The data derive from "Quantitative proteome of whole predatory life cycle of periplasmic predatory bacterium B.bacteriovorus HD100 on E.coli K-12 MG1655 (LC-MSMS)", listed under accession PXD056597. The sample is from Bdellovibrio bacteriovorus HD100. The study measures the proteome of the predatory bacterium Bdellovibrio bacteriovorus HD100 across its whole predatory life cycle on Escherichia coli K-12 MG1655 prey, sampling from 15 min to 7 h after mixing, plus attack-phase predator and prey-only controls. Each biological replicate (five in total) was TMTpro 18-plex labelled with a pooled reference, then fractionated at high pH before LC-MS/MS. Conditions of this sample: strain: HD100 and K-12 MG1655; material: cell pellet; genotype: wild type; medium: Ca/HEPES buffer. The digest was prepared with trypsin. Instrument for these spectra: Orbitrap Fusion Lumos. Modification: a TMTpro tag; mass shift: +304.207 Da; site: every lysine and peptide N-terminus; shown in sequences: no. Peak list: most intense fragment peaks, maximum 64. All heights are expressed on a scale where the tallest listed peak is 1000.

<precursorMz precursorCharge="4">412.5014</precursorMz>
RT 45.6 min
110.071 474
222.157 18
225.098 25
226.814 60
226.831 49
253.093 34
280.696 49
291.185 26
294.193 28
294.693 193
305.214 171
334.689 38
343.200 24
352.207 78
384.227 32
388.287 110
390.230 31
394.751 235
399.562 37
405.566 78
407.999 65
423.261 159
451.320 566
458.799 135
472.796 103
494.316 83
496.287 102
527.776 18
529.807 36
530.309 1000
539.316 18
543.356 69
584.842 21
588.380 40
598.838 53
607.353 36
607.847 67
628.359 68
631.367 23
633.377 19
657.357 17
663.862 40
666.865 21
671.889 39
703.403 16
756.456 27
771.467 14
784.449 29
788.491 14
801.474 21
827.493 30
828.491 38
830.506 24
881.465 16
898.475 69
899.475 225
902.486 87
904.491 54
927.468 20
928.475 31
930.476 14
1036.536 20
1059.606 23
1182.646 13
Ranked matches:
* VRIDGVDHK - 0.99
Mods: only the fixed ones
Mass error: +0.2 ppm
Bond coverage: 6 of 8
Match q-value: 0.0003
From protein: Probable acyl-CoA carboxylase alpha chain protein (Bd3577, Q6MHG8)
Position in protein: 5-13
Protein's organism: Bdellovibrio bacteriovorus
Neutral mass: 1645.976 Da
Assignments:
110.071 474 = H immonium
222.157 18 = ?
225.098 25 = int(DH-CO)
226.814 60 = ?
226.831 49 = ?
253.093 34 = int(DH)
280.696 49 = b2 2+
291.185 26 = ?
294.193 28 = ?
294.693 193 = y2 2+
305.214 171 = intact tag
334.689 38 = ?
343.200 24 = y3-H2O 2+
352.207 78 = y3 2+
384.227 32 = ?
388.287 110 = ?
390.230 31 = ?
394.751 235 = b4 2+
399.562 37 = b8 3+
405.566 78 = ?
407.999 65 = precursor-H2O 4+
423.261 159 = b5 2+
451.320 566 = y1
458.799 135 = ?
472.796 103 = b6 2+
494.316 83 = ?
496.287 102 = ?
527.776 18 = ?
529.807 36 = ?
530.309 1000 = b7 2+
539.316 18 = ?
543.356 69 = b2-NH3
584.842 21 = ?
588.380 40 = y2
598.838 53 = b8 2+
607.353 36 = ?
607.847 67 = ?
628.359 68 = ?
631.367 23 = ?
633.377 19 = ?
657.357 17 = ?
663.862 40 = ?
666.865 21 = ?
671.889 39 = ?
703.403 16 = y3
756.456 27 = ?
771.467 14 = b4-NH3
784.449 29 = ?
788.491 14 = b4
801.474 21 = ?
827.493 30 = ?
828.491 38 = b5-NH3
830.506 24 = ?
881.465 16 = ?
898.475 69 = ?
899.475 225 = ?
902.486 87 = ?
904.491 54 = ?
927.468 20 = ?
928.475 31 = ?
930.476 14 = ?
1036.536 20 = ?
1059.606 23 = b7
1182.646 13 = ?